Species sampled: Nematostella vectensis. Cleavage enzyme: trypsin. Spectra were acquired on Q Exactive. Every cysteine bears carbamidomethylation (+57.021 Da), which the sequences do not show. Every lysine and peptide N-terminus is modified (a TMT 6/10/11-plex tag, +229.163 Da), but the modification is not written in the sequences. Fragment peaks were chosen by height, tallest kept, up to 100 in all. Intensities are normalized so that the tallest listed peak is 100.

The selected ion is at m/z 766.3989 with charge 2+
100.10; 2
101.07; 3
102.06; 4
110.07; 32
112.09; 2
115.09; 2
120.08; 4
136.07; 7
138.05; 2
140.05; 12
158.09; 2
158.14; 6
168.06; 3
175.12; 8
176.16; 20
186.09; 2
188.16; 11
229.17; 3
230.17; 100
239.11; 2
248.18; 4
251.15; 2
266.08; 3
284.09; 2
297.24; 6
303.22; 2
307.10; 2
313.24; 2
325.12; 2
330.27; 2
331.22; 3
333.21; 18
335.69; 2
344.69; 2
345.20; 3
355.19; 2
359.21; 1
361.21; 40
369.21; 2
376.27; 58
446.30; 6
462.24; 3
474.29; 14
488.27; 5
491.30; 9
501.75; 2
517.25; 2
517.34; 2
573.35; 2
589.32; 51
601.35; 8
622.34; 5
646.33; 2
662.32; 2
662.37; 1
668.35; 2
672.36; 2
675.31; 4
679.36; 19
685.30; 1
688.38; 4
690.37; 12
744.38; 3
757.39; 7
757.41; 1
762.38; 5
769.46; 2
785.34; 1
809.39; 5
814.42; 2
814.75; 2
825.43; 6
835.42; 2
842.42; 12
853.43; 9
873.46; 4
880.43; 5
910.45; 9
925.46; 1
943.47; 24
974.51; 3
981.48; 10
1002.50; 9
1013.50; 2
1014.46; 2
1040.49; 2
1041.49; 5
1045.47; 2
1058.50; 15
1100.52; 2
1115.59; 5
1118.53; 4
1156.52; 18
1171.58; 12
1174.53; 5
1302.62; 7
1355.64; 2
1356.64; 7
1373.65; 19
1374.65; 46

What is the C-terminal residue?
Lysine (K)

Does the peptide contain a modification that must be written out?
No, nothing to report.

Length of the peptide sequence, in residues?
It has 9 residues.

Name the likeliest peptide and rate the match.
MIDTYGMDK
Reliability: very high, 99%

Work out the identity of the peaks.
230.17	tag ion
376.27	y1
589.32	b3
361.21	b1
943.47	y6
679.36	y4
1156.52	b8
333.21	a1
1058.50	y7
474.29	b2
690.37	b4
1171.58	y8
842.42	y5
491.30	y2
910.45	b6
853.43	b5
136.07	Imm-Y
757.39	precursor-H2O(2+)
825.43	a5
446.30	a2
1041.49	b7
622.34	y3
672.36	b4-H2O
1013.50	a7
835.42	b5-H2O
1040.49	y7-H2O
662.37	a4
925.46	y6-H2O

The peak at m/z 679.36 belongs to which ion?
m/z 679.36 is identified as y4, representing the last 4 residues (GMDK), charge 1+.